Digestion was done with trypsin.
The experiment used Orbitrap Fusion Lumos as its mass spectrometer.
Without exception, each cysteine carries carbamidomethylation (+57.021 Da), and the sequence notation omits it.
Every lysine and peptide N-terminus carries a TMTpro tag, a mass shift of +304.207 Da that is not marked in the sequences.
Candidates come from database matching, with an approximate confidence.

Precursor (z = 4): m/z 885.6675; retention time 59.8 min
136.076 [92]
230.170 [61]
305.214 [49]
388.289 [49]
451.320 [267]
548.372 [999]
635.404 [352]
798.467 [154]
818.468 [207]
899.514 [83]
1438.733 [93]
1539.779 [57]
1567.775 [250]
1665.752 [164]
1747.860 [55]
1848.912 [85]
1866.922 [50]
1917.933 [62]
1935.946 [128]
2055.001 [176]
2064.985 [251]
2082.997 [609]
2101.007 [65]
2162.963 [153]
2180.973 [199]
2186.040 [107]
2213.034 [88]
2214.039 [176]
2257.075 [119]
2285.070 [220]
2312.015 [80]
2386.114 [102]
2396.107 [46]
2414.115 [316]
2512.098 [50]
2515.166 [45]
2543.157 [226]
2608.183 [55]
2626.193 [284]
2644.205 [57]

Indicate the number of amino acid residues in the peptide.
24 residues.

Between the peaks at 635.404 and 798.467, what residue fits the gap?
The residue mass of tyrosine (Y) is 163.063, which matches the gap of 163.063.

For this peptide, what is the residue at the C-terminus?
K (lysine).

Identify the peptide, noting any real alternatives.
IERDS[Phospho]REHEEPTTSEMAEETYSPK
ID confidence: 0.99

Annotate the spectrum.
451.320 is y1, 548.372 is y2, 635.404 is y3, 798.467 is y4, 899.514 is y5, 818.468 is b4, 1665.752 is b10, 2180.973 is b15, 2312.015 is b16, 2512.098 is b18, 1438.733 is b9-H3PO4, 1567.775 is b10-H3PO4, 1866.922 is b13-H3PO4, 2082.997 is b15-H3PO4, 2162.963 is b15-H2O, 2214.039 is b16-H3PO4, 2285.070 is b17-H3PO4, 2414.115 is b18-H3PO4, 2543.157 is b19-H3PO4, 2644.205 is b20-H3PO4, 136.076 is Imm-Y, 305.214 is cleaved tag

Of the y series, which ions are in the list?
y1, y2, y3, y4 and y5.

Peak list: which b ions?
b4, b10, b15, b16 and b18.

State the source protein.
Insulin-like growth factor-binding protein 5 (Igfbp5, Q07079), residues 111 to 134.